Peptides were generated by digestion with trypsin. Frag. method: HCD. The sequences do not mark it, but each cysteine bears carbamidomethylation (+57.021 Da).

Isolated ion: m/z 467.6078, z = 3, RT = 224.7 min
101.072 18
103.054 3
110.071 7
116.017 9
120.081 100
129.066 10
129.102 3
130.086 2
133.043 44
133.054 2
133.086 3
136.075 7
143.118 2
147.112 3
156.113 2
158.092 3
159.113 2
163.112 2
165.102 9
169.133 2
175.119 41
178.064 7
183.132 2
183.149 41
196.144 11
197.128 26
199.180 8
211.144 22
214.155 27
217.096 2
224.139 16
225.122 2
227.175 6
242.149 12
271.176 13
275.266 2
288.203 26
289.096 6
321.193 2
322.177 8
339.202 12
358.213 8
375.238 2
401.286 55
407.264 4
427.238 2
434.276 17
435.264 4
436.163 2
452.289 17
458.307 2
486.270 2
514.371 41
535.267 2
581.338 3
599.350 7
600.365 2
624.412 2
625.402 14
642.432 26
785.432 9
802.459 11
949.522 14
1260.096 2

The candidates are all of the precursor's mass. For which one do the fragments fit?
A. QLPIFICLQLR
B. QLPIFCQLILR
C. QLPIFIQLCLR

B, QLPIFCQLILR. Counting the matched b and y ions gives 8 for A, 11 for B and 8 for C.

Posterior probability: 99%
Annotation: {"a1": 101.072, "imm F": 120.081, "imm C(cam)": 133.043, "y1-NH3": 158.092, "y1": 175.119, "LP-CO internal": 183.149, "LI-CO internal": 199.180, "LP internal": 211.144, "a2": 214.155, "b2-H2O": 224.139, "b2-NH3": 225.122, "LI internal": 227.175, "b2": 242.149, "y2-NH3": 271.176, "y2": 288.203, "CQ internal": 289.096, "b3-H2O": 321.193, "b3-NH3": 322.177, "b3": 339.202, "PIF internal": 358.213, "y3": 401.286, "b4-H2O": 434.276, "b4-NH3": 435.264, "FCQ internal": 436.163, "b4": 452.289, "y4": 514.371, "b5-H2O": 581.338, "b5": 599.350, "y5-NH3": 625.402, "y5": 642.432, "y6-NH3": 785.432, "y6": 802.459, "y7": 949.522}